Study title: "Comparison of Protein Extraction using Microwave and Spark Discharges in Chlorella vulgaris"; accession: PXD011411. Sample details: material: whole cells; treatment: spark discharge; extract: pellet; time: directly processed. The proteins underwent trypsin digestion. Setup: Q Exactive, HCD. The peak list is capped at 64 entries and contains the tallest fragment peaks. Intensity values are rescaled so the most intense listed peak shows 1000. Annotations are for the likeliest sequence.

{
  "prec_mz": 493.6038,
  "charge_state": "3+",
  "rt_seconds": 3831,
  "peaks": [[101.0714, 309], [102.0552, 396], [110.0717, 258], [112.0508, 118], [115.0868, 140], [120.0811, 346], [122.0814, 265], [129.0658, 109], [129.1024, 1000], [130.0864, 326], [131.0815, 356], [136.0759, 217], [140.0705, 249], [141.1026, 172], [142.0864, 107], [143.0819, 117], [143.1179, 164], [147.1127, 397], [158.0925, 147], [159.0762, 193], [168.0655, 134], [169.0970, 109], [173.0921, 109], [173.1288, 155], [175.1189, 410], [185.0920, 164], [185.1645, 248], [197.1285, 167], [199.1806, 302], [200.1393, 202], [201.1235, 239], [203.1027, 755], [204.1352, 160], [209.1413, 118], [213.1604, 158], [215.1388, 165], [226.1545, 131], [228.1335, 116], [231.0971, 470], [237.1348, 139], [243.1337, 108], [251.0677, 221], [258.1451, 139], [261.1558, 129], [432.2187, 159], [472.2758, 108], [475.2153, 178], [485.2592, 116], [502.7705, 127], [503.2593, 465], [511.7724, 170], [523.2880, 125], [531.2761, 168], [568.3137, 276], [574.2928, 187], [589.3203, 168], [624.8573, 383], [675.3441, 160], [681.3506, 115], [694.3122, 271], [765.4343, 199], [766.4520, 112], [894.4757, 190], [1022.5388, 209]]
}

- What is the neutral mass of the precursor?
  It comes to 1477.790 Da, via (m/z − 1.00728) × 3.

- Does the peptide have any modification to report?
  None.

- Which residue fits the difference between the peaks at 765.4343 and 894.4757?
  With a residue mass of 129.0426, glutamate (E) matches the gap of 129.0414.

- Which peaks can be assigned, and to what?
  147.1127 = y1 +K, 472.2758 = y4 +PVE, 765.4343 = y6 +HR, 894.4757 = y7 +E, 1022.5388 = y8 +Q, 511.7724 = y8^2, 568.3137 = y9^2 +I, 624.8573 = y10^2 +L, 231.0971 = b2 +TE, 129.1024 = y1-H2O, 130.0864 = y1-NH3, 258.1451 = y2-H2O, 502.7705 = y8-H2O^2, 503.2593 = y8-NH3^2, 203.1027 = a2, 101.0714 = imm. Q, 102.0552 = imm. E, 110.0717 = imm. H

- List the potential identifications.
  TELIQEHRPVEK
Certainty: 0.99
Apparently also in the isolation window: HVAAEADLTAAAADR/3 at m/z 494.58, with 175.1189 = y1, 237.1348 = b2, 432.2187 = y4, 574.2928 = y6, 675.3441 = y7, 694.3122 = b7